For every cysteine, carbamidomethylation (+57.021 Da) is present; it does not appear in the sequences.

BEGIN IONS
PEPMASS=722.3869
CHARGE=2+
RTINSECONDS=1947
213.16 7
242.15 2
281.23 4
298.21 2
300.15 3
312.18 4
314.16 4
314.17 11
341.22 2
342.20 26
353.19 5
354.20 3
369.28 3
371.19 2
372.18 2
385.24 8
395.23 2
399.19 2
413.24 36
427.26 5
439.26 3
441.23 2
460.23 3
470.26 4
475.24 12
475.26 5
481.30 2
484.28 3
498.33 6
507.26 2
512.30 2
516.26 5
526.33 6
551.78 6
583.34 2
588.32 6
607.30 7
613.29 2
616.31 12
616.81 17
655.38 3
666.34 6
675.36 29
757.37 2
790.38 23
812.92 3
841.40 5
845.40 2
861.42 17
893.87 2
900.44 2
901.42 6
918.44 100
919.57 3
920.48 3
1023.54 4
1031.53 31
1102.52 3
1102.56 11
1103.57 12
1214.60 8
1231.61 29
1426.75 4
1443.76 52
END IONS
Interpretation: LVEALGADSLYHR
Assignment confidence: near certain, 99%
PTMs: none
Mass error: +5.2 ppm
Intensity explained: 82%
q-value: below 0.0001
Species: Caulobacter vibrioides
Order not fixed by the main ion series: L1-V2, H12-R13
Explained peaks: 312.18 [y2], 475.24 [y3], 588.32 [y4], 675.36 [y5], 790.38 [y6], 861.42 [y7], 918.44 [y8], 1031.53 [y9], 516.26 [y9++], 1102.56 [y10], 551.78 [y10++], 1231.61 [y11], 616.31 [y11++], 213.16 [b2], 342.20 [b3], 413.24 [b4], 526.33 [b5], 583.34 [b6], 900.44 [y8-H2O], 901.42 [y8-NH3], 507.26 [y9-H2O++], 607.30 [y11-H2O++], 395.23 [b4-H2O], 385.24 [a4], 498.33 [a5], 1443.76 [prec], 242.15 [int(ALG)], 314.17 [int(EAL)], 371.19 [int(EALG)], 616.81 [y11++ isotope], 1103.57 [y10 isotope]

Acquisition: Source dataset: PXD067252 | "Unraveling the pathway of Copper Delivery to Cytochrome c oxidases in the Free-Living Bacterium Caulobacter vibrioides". Sample species: Caulobacter vibrioides NA1000. Conditions of this sample: strain: NA1000; material: whole cells. Enzyme: trypsin. The experiment used timsTOF Pro as its mass spectrometer.